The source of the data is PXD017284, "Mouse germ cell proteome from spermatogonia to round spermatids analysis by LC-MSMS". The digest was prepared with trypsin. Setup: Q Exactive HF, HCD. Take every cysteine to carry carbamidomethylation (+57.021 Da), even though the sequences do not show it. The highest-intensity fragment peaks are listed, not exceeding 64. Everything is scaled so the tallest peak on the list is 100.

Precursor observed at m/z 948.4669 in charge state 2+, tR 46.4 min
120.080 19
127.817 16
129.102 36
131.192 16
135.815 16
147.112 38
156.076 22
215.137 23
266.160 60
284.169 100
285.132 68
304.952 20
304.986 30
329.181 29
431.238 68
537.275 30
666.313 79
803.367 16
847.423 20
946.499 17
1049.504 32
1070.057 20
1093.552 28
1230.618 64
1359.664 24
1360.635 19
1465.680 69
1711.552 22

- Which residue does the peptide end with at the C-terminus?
  K, that is, lysine.

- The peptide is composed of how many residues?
  16 amino acid residues.

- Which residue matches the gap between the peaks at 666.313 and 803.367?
  Delta = 137.054; match: histidine (H) (residue mass 137.059).

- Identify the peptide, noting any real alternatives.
  TLNAHEHFVTSLDFHK (99%)

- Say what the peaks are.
  y1 = 147.11, y2 = 284.17, y3 = 431.24, y7 = 847.42, y8 = 946.50, y9 = 1093.55, y10 = 1230.62, y11 = 1359.66, b2 = 215.14, b3 = 329.18, b5 = 537.28, b6 = 666.31, b7 = 803.37, b9 = 1049.50, b13 = 1465.68, y1-H2O = 129.10, y2-H2O = 266.16, internal-HF = 285.13, imm F = 120.08

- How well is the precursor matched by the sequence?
  The computed m/z is 948.4736; the error is therefore -7.0 ppm.

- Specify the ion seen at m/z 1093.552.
  m/z 1093.552 is y9: the last 9 residues (FVTSLDFHK), charge 1+.

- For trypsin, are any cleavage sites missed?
  The peptide contains none.